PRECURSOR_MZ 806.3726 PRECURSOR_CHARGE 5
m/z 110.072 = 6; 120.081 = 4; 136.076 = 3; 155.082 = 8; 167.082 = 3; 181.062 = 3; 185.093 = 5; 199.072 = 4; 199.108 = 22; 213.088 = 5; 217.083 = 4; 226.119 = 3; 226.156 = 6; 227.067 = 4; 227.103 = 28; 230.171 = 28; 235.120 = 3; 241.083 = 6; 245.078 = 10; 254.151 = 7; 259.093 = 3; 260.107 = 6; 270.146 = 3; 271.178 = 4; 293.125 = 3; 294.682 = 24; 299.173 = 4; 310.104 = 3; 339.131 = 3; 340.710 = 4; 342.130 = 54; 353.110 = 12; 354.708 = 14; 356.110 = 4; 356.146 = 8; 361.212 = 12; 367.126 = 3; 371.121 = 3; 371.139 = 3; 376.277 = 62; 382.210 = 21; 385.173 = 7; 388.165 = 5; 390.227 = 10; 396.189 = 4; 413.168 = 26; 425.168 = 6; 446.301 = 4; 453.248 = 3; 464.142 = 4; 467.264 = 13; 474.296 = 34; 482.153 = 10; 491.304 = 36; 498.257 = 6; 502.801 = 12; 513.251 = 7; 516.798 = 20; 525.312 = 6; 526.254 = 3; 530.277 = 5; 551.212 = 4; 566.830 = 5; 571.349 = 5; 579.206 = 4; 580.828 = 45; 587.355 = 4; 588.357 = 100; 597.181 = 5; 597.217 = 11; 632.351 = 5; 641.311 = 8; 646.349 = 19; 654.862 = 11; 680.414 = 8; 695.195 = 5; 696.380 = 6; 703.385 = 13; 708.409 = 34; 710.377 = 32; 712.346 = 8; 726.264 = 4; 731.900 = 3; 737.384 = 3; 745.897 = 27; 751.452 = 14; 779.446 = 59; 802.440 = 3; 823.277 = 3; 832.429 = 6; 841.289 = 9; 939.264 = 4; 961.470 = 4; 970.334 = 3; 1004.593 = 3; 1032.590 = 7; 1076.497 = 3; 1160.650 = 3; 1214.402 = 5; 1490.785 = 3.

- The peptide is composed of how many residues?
  Number of residues: 32.

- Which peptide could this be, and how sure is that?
  (+229.16)-MLPHAPGVQMQAIPEDAIPEES(+79.97)GDEDEEDPDK(+229.16), high

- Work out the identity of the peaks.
  imm H 110.07, internal PG 155.08, internal DP-CO 185.09, internal PE-CO 199.11, internal DP 213.09, internal ED-CO 217.08, internal APG 226.12, internal ED-H2O 227.07, internal PE 227.10, tag ion 230.17, internal PH 235.12, internal EE-H2O 241.08, internal ED 245.08, internal PGV 254.15, internal EE 259.09, internal QM 260.11, y3 2+ 294.68, internal PED 342.13, b4 2+ 354.71, internal PEE 356.15, b1 361.21, y1 376.28, internal PGVQ 382.21, internal QMQ 388.17, b5 2+ 390.23, internal PEDA 413.17, a2 446.30, b7 2+ 467.26, b2 474.30, y2 491.30, internal PGVQM 513.25, b8 2+ 516.80, internal PEDAI 526.25, b3 571.35, b9 2+ 580.83, y3 588.36, internal PGVQMQ 641.31, b10 2+ 646.35, a4 680.41, internal PEES(+79.97)GD 695.20, y4 703.39, b4 708.41, b11 2+ 710.38, b12-NH3 2+ 737.38, b12 2+ 745.90, a5 751.45, b5 779.45, b13 2+ 802.44, y5 832.43, y6 961.47, a8 1004.59, b8 1032.59, y7 1076.50, b9 1160.65, b12 1490.79

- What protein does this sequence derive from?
  Histone deacetylase 1 (Hdac1, O09106), residues 372 to 403.

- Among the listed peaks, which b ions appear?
  b1, b2, b3, b4, b5, b7, b8, b9, b10, b11, b12 and b13.